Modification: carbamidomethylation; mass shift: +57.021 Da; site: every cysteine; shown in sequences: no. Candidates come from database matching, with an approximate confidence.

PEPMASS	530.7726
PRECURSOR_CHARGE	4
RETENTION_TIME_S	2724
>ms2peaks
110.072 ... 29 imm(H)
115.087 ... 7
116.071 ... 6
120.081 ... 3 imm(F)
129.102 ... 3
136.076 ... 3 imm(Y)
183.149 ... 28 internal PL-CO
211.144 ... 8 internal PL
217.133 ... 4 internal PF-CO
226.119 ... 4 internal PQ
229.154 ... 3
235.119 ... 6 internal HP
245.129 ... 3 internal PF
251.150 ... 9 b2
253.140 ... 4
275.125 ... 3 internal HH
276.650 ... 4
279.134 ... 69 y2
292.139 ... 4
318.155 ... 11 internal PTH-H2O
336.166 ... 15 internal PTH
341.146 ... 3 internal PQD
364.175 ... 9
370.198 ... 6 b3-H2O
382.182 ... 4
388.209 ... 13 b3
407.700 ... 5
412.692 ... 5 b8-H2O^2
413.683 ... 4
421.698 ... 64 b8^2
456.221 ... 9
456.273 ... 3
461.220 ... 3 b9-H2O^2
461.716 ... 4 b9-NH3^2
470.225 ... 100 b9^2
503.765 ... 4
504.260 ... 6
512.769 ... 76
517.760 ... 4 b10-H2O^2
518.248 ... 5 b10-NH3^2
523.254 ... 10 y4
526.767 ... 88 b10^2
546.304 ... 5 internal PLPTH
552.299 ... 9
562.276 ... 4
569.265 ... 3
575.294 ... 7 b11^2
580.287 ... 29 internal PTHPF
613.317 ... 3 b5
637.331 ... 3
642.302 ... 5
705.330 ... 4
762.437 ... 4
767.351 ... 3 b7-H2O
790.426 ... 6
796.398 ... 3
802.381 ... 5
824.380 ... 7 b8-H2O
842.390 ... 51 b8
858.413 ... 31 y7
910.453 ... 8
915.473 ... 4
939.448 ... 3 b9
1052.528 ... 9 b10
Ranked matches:
  LHHPQDGGPLPLPTHPFPY 99%
Modified residues: none
Formula: C101H142N26O25
Precursor error: -1.2 ppm
Explained intensity: 76%
Cleavages seen: 10 of 18
From protein: Mitogen-activated protein kinase kinase kinase 14 (MAP3K14, Q99558)
Protein positions: 242-260
Species: Homo sapiens
Residues whose order the peaks leave open: L1-H2, P4-Q5, D6-G8, P13-H15, P16-F17, P18-Y19

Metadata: The sample originates from Homo sapiens. Ions fragmented via HCD.